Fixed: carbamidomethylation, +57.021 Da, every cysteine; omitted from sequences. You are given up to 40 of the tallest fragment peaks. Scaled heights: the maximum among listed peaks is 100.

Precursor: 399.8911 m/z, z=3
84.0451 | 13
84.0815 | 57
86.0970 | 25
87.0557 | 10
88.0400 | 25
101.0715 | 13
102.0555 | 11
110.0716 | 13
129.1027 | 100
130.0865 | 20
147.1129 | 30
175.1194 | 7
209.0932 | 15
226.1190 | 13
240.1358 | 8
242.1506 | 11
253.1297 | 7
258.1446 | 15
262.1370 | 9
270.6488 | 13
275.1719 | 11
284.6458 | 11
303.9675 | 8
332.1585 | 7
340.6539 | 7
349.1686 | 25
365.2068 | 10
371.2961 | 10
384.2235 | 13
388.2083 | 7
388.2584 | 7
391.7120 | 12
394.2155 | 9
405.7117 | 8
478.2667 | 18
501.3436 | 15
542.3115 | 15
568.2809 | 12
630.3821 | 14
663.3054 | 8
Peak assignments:
147.1129 y1 +K
275.1719 y2 +Q
388.2584 y3 +L
501.3436 y4 +I
630.3821 y5 +E
384.2235 y6++ +H
478.2667 y8++ +ST
542.3115 y9++ +K
568.2809 b5
284.6458 b5++
349.1686 b6++ +E
405.7117 b7++ +I
129.1027 y1-H2O
130.0865 y1-NH3
258.1446 y2-NH3
226.1190 b2-NH3
340.6539 b6-NH3++
87.0557 a1
394.2155 p-NH3+++
242.1506 int. LQ
84.0451 imm(E-H2O)
84.0815 imm(K-NH3)
86.0970 imm(L/I)
101.0715 imm(Q)
102.0555 imm(E)
110.0716 imm(H)
Best match: NKSTHEILQK (almost certain, 99%)
Molecular formula: C51H88N16O17; Calculated monoisotopic mass: 1196.6513 Da; Intensity explained: 77%; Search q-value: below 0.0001; Residues whose order the peaks leave open: S3-T4

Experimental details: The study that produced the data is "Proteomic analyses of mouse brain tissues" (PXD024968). Material from Mus musculus was analysed. Enzyme used for proteolysis: trypsin. Fragmentation by HCD; spectra measured on Q Exactive HF.